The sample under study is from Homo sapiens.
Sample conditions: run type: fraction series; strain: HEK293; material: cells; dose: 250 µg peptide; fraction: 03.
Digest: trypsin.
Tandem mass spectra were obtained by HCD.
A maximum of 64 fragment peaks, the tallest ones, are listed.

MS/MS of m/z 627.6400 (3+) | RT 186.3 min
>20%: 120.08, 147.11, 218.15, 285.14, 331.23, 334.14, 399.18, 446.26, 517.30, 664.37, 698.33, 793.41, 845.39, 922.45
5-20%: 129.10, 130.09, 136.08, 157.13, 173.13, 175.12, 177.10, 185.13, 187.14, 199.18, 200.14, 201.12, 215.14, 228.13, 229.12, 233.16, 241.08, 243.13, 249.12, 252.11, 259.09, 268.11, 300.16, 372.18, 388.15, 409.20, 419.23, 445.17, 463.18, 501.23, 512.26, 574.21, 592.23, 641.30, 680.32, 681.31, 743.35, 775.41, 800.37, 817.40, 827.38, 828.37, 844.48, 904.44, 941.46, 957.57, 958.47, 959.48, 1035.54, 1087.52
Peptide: FHNLEGFLEEFADIAK picked at isotope +1 [0.90]
PTMs: none
Taxon: Homo sapiens
Observed mass: 1879.898 Da (M+1 peak)
Stretches of unproven order: F1-H2
Assigned peaks:
- 120.08: immonium F
- 129.10: y1-H2O+
- 130.09: y1-NH3+
- 147.11: y1+
- 157.13: int. IA-CO
- 185.13: int. IA
- 200.14: y2-H2O+
- 201.12: y2-NH3+
- 215.14: int. LE-CO
- 218.15: y2+
- 228.13: int. NL
- 229.12: int. DI
- 243.13: int. LE
- 252.11: int. HN
- 285.14: b2+
- 300.16: int. LEG
- 331.23: y3+
- 334.14: int. EGF
- 372.18: int. LEE
- 399.18: b3+
- 446.26: y4+
- 463.18: int. EFAD
- 512.26: b4+
- 517.30: y5+
- 641.30: b5+
- 664.37: y6+
- 680.32: b6-H2O+
- 698.33: b6+
- 775.41: y7-H2O+
- 793.41: y7+
- 817.40: a7+
- 827.38: b7-H2O+
- 828.37: b7-NH3+
- 845.39: b7+
- 904.44: y8-H2O+
- 922.45: y8+
- 941.46: b8-NH3+
- 958.47: b8+
- 959.48: b8+ iso1
- 1035.54: y9+
- 1087.52: b9+